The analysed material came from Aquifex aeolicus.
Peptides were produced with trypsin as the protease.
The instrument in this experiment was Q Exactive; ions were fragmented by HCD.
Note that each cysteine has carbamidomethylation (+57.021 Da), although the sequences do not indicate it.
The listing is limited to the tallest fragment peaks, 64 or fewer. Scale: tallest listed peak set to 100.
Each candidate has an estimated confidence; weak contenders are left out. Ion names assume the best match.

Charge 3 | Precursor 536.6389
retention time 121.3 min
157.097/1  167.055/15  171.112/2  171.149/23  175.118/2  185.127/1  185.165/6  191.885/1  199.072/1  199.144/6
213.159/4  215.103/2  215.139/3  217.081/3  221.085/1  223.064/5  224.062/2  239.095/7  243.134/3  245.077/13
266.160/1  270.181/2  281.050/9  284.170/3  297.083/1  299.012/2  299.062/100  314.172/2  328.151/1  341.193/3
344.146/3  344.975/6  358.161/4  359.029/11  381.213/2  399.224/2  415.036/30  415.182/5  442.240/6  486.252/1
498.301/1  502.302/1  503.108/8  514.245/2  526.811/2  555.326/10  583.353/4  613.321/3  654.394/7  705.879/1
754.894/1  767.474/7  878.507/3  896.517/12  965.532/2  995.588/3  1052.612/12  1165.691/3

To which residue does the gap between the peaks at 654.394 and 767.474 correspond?
Peak-to-peak difference 113.080; matches leucine or isoleucine (L/I), residue mass 113.084.

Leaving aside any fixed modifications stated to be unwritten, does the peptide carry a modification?
No modification to report.

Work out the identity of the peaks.
284.170 (y2 +HK); 341.193 (y3 +G); 442.240 (y4 +T); 555.326 (y5 +L); 654.394 (y6 +V); 767.474 (y7 +L); 896.517 (y8 +E); 995.588 (y9 +V); 498.301 (y9++); 1052.612 (y10 +G); 526.811 (y10++); 1165.691 (y11 +L); 583.353 (y11++); 199.144 (b2 +VV); 314.172 (b3 +D); 613.321 (b6 +ELG); 266.160 (y2-H2O); 878.507 (y8-H2O); 171.149 (a2); 270.181 (int(LGV)); 344.146 (int(VDE)); 358.161 (int(DEL)); 399.224 (int(ELGV)); 415.182 (int(DELG))

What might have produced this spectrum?
VVDELGVELVLTGHK
Match confidence: 99%